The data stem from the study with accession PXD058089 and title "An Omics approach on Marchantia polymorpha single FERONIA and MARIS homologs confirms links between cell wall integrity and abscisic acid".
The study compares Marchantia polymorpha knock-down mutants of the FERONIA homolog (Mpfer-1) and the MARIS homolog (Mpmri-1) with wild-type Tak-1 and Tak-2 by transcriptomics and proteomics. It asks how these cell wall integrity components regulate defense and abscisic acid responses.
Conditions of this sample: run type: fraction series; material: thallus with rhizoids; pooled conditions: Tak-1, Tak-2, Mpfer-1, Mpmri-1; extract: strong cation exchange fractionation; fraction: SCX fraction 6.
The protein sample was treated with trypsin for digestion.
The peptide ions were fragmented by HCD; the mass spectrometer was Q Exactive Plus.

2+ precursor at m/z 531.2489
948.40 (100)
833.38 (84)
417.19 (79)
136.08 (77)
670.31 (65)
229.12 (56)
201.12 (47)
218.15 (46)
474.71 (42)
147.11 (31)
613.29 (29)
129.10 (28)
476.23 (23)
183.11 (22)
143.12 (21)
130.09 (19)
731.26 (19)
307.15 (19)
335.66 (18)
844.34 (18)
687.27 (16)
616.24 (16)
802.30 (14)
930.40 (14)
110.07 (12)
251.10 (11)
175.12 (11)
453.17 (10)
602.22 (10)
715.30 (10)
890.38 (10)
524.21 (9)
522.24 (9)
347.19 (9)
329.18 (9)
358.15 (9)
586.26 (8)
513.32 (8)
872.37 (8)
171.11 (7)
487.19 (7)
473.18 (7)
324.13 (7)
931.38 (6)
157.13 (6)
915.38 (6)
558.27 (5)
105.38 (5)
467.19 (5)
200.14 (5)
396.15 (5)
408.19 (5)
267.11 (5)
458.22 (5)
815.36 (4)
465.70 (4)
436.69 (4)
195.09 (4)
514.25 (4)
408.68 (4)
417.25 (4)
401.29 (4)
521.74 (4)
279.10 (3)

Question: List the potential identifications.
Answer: IDYGHEEAK (confident, 99%)

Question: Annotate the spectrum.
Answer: y8 = 948.40 | y7 = 833.38 | y7(2+) = 417.19 | immonium Y = 136.08 | y6 = 670.31 | b2 = 229.12 | a2 = 201.12 | y2 = 218.15 | y8(2+) = 474.71 | y1 = 147.11 | y5 = 613.29 | y1-H2O = 129.10 | y4 = 476.23 | y1-NH3 = 130.09 | y5(2+) = 307.15 | y6(2+) = 335.66 | b7 = 844.34 | y8-H2O = 930.40 | immonium H = 110.07 | int(DY-CO) = 251.10 | int(GHEE) = 453.17 | b6 = 715.30 | precursor-H2O(2+) = 522.24 | y3 = 347.19 | y3-H2O = 329.18 | int(YGH) = 358.15 | b5 = 586.26 | int(YGHE) = 487.19 | int(DYGH) = 473.18 | int(GHE) = 324.13 | y8-NH3 = 931.38 | b8 = 915.38 | a5 = 558.27 | int(HEEA) = 467.19 | y2-H2O = 200.14 | int(HEE) = 396.15 | y7-H2O(2+) = 408.19 | y4-H2O = 458.22 | y7-H2O = 815.36 | y8-H2O(2+) = 465.70 | int(GH) = 195.09 | y7-NH3(2+) = 408.68 | int(DY) = 279.10

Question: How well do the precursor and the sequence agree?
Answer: A theoretical m/z of 531.2485 puts the error at +0.7 ppm.

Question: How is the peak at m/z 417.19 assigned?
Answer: It is y7(2+) at m/z 417.19: the last 7 residues (YGHEEAK), charge 2+.